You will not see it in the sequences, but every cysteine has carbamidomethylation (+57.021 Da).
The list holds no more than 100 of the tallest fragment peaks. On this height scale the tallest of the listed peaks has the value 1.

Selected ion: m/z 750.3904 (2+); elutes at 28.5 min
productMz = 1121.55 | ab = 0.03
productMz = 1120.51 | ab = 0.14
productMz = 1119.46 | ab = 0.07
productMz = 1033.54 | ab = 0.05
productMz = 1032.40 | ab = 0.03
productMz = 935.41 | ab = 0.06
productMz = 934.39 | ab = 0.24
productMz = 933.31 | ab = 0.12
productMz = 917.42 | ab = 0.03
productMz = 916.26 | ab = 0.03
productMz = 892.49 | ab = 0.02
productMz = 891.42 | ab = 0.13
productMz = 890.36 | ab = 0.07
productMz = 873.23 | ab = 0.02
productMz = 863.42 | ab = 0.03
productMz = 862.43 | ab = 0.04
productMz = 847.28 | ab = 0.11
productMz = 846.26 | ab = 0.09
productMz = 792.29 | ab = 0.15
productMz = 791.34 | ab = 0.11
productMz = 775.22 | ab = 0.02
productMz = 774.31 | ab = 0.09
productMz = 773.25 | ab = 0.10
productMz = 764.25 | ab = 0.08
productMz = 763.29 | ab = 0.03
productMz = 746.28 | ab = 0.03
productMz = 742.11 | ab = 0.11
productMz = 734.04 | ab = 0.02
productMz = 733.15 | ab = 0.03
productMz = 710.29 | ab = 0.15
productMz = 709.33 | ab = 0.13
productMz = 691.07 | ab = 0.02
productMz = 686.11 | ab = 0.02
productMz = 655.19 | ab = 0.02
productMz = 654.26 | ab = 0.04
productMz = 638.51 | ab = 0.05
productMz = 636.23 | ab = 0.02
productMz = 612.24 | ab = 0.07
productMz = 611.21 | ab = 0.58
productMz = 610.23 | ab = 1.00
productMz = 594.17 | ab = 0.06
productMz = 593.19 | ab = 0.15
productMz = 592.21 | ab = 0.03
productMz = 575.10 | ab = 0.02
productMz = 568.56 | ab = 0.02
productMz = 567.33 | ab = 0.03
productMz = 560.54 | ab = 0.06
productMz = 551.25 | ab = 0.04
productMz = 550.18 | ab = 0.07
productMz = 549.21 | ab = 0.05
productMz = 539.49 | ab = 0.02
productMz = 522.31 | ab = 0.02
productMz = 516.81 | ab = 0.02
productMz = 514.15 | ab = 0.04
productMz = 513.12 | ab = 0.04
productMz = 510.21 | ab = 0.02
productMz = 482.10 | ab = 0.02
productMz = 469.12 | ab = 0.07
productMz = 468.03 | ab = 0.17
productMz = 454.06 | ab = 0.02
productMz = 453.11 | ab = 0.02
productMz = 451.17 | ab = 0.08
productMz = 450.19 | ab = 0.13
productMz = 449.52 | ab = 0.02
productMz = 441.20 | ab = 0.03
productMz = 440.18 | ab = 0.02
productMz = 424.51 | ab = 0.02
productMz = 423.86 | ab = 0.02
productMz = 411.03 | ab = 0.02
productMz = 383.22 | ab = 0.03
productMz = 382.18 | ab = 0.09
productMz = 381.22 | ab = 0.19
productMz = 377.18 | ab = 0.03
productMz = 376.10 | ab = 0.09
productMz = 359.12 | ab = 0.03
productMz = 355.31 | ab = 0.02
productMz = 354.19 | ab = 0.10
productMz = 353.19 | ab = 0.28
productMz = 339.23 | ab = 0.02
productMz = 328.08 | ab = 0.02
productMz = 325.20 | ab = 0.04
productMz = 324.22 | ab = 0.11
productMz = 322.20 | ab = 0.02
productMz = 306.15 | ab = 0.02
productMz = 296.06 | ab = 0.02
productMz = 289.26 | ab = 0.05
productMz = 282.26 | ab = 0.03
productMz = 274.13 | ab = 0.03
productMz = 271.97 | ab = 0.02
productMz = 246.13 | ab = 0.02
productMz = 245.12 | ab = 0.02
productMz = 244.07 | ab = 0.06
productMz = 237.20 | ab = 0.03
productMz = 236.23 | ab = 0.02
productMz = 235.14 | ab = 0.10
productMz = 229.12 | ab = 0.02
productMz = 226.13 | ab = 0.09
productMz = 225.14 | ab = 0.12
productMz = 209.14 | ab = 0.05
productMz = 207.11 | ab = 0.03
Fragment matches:
y2 +NR 289.26
y3 +S 376.10
y4 +H 513.12
y5 +P 610.23
y6 +V 709.33
y7 +H 846.26
y8 +S 933.31
y9 +V 1032.40
y10 +S 1119.46
b2 +[Gln->pyro-Glu]-QI 225.14
b3 +G 282.26
b4 +V 381.22
b5 +S 468.03
b6 +V 567.33
b7 +S 654.26
b8 +H 791.34
b9 +V 890.36
y3-NH3 359.12
y5-H2O 592.21
y5-NH3 593.19
b2-H2O 207.11
b5-H2O 450.19
b6-H2O 549.21
b6-NH3 550.18
b8-H2O 773.25
a4 353.19
y3 M+1 377.18
b5 M+1 469.12
y5-NH3 M+1 594.17
Peptide: [Gln->pyro-Glu]-QIGVSVSHVPHSNR
Estimated confidence: 99%
Modified residues: cyclisation to pyroglutamate on the N-terminus | Share of listed intensity explained: 47% | Cleavages seen: 11 of 13 | Organism: Bacillus subtilis | Neutral mass: 1498.766 Da | Order taken from the database: Q1-I2, N13-R14

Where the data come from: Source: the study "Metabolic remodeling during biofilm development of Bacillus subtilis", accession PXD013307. This one is from Bacillus subtilis subsp. subtilis NCIB 3610 = ATCC 6051 = DSM 10. The sample: strain: NCIB 3610; material: pellicle biofilm cells; time: 28 h. Proteins were digested with trypsin. The fragmentation method was HCD. The fragment scans are low resolution (about ±0.5 m/z).